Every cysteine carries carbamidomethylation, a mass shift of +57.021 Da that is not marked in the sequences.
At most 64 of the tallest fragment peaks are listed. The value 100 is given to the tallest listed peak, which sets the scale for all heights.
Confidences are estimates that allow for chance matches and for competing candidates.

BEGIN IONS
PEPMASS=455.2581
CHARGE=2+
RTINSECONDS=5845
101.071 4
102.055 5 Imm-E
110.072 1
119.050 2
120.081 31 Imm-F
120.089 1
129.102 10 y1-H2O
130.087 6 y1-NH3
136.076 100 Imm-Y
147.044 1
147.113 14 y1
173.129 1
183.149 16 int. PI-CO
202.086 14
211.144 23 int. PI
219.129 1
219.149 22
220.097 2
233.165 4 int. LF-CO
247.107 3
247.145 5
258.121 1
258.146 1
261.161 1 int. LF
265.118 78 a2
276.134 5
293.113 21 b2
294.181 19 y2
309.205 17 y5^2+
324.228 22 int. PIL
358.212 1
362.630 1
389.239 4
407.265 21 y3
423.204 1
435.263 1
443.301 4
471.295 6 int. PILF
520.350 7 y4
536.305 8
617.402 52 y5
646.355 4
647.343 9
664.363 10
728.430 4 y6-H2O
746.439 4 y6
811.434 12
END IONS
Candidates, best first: {"YEPILFK": "almost certain"}
Chemical formula: C46H68N8O11
Monoisotopic mass: 908.5008 Da
Share of listed intensity explained: 79%
Backbone bonds with an ion: 6 of 6
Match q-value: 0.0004
Precursor neutral mass: 908.502 Da
Residues the ladder does not order: none

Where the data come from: In terms of species, the sample is from Macaca mulatta. Experimental condition: material: cerebrospinal fluid. The protease here was trypsin. Acquisition details: instrument Q Exactive, fragmentation HCD.